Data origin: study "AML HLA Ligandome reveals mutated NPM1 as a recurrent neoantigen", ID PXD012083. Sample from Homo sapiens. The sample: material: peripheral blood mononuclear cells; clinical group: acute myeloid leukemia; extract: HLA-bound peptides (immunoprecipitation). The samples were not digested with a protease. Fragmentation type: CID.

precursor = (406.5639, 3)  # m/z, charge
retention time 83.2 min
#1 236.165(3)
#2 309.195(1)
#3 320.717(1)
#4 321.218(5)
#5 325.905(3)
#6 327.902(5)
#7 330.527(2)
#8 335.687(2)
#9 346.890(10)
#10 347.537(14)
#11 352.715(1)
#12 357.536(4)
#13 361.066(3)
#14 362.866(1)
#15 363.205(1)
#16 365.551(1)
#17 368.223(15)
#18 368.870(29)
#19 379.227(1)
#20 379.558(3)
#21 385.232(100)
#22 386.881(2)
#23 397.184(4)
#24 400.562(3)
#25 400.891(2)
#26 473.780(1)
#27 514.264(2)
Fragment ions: precursor-CH4SO(3+) = 385.23, y8(3+) = 368.22, precursor-H2O(3+) = 400.56, precursor-NH3(3+) = 400.89, b5(2+) = 335.69, b4 = 514.26, y7(2+) = 473.78, y5(2+) = 352.72, y5-CH4SO(2+) = 320.72
ID: DRIERM[Oxidation]LRL 0.90
Elemental formula: C50H92N18O15S; Monoisotopic mass: 1216.6710 Da; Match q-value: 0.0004; From protein: Endoplasmin (HSP90B1, P14625); Position in protein: 737-745; Organism: Homo sapiens; Observed mass: 1216.670 Da; Stretches of unproven order: I3-E4, M6-L9